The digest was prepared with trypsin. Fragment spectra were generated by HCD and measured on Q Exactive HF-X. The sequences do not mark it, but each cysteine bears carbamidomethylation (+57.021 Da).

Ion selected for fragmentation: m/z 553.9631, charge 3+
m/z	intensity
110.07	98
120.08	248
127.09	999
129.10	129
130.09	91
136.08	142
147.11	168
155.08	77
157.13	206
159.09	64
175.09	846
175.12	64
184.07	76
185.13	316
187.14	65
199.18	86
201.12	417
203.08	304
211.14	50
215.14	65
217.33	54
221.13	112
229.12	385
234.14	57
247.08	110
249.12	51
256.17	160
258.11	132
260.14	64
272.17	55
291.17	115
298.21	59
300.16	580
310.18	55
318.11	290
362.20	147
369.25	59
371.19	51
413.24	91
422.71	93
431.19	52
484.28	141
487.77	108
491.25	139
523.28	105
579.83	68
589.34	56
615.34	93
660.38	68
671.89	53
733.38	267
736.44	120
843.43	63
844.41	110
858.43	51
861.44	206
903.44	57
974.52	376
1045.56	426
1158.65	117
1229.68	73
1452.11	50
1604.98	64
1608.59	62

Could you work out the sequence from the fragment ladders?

At charge 3+, a precursor m/z of 553.9631 gives a neutral mass of 1658.867 Da.

We read the y series from the C-terminus, starting from water plus a proton (19.018):
y1 147.11: +128.09 = K
y2 234.14: +87.03 = S
y3 291.17: +57.03 = G
y4 362.20: +71.03 = A
y5 491.25: +129.05 = E
y(n) 733.38: +242.13 = a gap that could be E + L/I, or K + N
y(n) 861.44: +128.06 = Q
y(n) 974.52: +113.08 = L/I
y(n) 1045.56: +71.04 = A
y(n) 1158.65: +113.09 = L/I
y(n) 1229.68: +71.03 = A
Mass difference, last y ion to MH+: 430.19 = an unread stretch

The b ions, taken from the N-terminus, build up from a proton (1.007):
b2 203.08: +202.07 = a gap that could be A + M, or D + S
b3 318.11: +115.03 = D
b4 431.19: +113.08 = L/I

What the steps support is <202.07>DLALALQ<242.13>EAGSK; they leave the rest open. Each L may be isoleucine.

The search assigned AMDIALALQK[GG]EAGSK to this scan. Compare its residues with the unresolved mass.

202.07: AM, 202.078 by calculation
242.13: K[GG], 242.138 by calculation
Total: 1658.866 Da calculated, 1658.867 Da from the precursor.

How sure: very strong, 99%
Matched peaks:
  147.11 y1
  234.14 y2
  291.17 y3
  362.20 y4
  491.25 y5
  733.38 y6
  861.44 y7
  974.52 y8
  487.77 y8^2
  1045.56 y9
  523.28 y9^2
  1158.65 y10
  579.83 y10^2
  1229.68 y11
  615.34 y11^2
  671.89 y12^2
  203.08 b2
  318.11 b3
  431.19 b4
  129.10 y1-18
  130.09 y1-17
  843.43 y7-18
  844.41 y7-17
  422.71 y7-17^2
  175.09 a2
  157.13 int IA-28
  185.13 int IA
  201.12 int DI-28
  229.12 int DI
  247.08 int MD
  256.17 int ALA
  258.11 int EAG
  298.21 int IAL
  300.16 int DIA
  369.25 int IALA
  413.24 int DIAL